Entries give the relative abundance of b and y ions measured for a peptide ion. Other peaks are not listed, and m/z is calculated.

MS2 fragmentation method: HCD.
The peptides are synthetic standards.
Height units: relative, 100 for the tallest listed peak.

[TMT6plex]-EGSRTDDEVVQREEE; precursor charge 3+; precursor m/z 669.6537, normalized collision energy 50
148.0604,30 = y1
330.1873,11 = b4²⁺
359.2128,18 = b1
380.7112,6 = b5²⁺
416.2343,17 = b2
438.2246,39 = b6²⁺
495.7381,100 = b7²⁺
503.2663,24 = b3
560.2594,61 = b8²⁺
562.2467,16 = y4
609.7936,17 = b9²⁺
690.3053,13 = y5
789.3737,19 = y6
875.4420,6 = b6
888.4421,13 = y7
990.4690,10 = b7
1017.4847,9 = y8
1119.5116,6 = b8

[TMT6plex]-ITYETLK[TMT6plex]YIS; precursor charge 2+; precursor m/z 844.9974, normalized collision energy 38
343.2543,100 = b1
444.3019,38 = b2
607.3653,22 = b3
654.4024,93 = b7²⁺
735.9341,84 = b8²⁺
736.4079,74 = b4
739.4551,40 = y4
792.4761,29 = b9²⁺
837.4556,38 = b5
852.5392,19 = y5
950.5396,26 = b6
953.5869,20 = y6
1082.6295,10 = y7
1346.7405,26 = y9

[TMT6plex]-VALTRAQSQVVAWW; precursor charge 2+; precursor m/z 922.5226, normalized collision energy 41
205.0972,9 = y1
329.2386,25 = b1
391.1765,8 = y2
400.2757,20 = b2
485.3058,3 = b7²⁺
513.3598,17 = b3
528.8218,9 = b8²⁺
592.8511,100 = b9²⁺
614.4075,9 = b4
642.3853,62 = b10²⁺
691.9195,34 = b11²⁺
727.4380,11 = b12²⁺
770.5086,4 = b5
841.5457,3 = b6
969.6043,1 = b7
1056.6364,4 = b8
1184.6949,7 = b9
1283.7633,5 = b10
1382.8317,4 = b11
1453.8688,2 = b12

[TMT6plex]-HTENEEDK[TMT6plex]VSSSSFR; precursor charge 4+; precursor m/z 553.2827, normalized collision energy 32
175.1190,10 = y1
184.1182,7 = b1²⁺
234.6420,16 = b2²⁺
299.1633,41 = b3²⁺
322.1874,2 = y2
335.6614,2 = y6²⁺
356.1848,57 = b4²⁺
367.2291,46 = b1
409.2194,7 = y3
420.7061,52 = b5²⁺
468.2768,19 = b2
481.2490,49 = b8³⁺
485.2274,17 = b6²⁺
496.2514,20 = y4
514.2718,8 = b9³⁺
542.7408,13 = b7²⁺
563.8245,50 = y8²⁺
583.2834,46 = y5
597.3194,39 = b3
621.3380,99 = y9²⁺
670.3155,100 = y6
679.3373,3 = b14³⁺
685.8593,97 = y10²⁺
711.3623,19 = b4
721.3698,18 = b8²⁺
750.3806,43 = y11²⁺
769.3839,24 = y7
770.9040,5 = b9²⁺
807.4020,71 = y12²⁺
814.4200,2 = b10²⁺
840.4049,10 = b5
871.9233,7 = y13²⁺
969.4475,1 = b6
1084.4745,3 = b7

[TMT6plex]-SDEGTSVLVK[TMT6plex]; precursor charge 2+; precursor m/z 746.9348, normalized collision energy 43
317.2022,22 = b1
376.2757,91 = y1
432.2292,100 = b2
475.3441,45 = y2
561.2718,38 = b3
588.4282,33 = y3
618.2932,25 = b4
687.4966,6 = y4
719.3409,38 = b5
774.5287,8 = y5
806.3729,76 = b6
875.5764,3 = y6
905.4413,42 = b7
932.5978,5 = y7
1018.5255,28 = b8
1061.6404,4 = y8
1117.5939,7 = b9
1176.6674,3 = y9

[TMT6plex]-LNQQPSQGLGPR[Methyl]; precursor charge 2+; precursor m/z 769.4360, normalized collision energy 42
189.1346,38 = y1
286.1874,19 = y2
343.2088,23 = y3
343.2543,100 = b1
456.2929,10 = y4
457.2972,84 = b2
513.3143,21 = y5
585.3558,75 = b3
641.3729,8 = y6
713.4144,83 = b4
728.4050,8 = y7
810.4671,2 = b5
825.4577,57 = y8
897.4991,8 = b6
953.5163,12 = y9
1025.5577,9 = b7
1081.5748,8 = y10
1082.5792,18 = b8
1195.6178,26 = y11
1252.6847,5 = b10

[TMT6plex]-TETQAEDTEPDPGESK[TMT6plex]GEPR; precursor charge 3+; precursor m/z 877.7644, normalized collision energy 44
175.1190,33 = y1
272.1717,100 = y2
331.2179,22 = b1
401.2143,1 = y3
451.7665,4 = y6²⁺
458.2358,6 = y4
460.2605,42 = b2
544.7985,2 = y8²⁺
561.3082,29 = b3
593.3249,31 = y9²⁺
689.3668,42 = b4
699.3647,1 = y11²⁺
760.4039,24 = b5
815.4937,2 = y5
889.4465,10 = b6
902.5257,6 = y6
1004.4734,26 = b7
1088.5897,4 = y8
1105.5211,4 = b8
1185.6425,35 = y9
1234.5636,3 = b9
1397.7222,2 = y11
1446.6433,2 = b11

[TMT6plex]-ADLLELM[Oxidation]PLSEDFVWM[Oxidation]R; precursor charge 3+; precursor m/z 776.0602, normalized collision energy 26
175.1190,5 = y1
322.1544,5 = y2
416.2343,4 = b2
508.2337,17 = y3
529.3184,10 = b3
543.2397,4 = y8²⁺
607.3021,7 = y4
642.4024,26 = b4
648.3081,52 = y10²⁺
721.8258,6 = y11²⁺
754.3705,11 = y5
771.4450,100 = b5
869.3975,12 = y6
884.5291,58 = b6
998.4400,15 = y7
1031.5645,88 = b7
1085.4720,38 = y8
1295.6089,67 = y10
1442.6443,3 = y11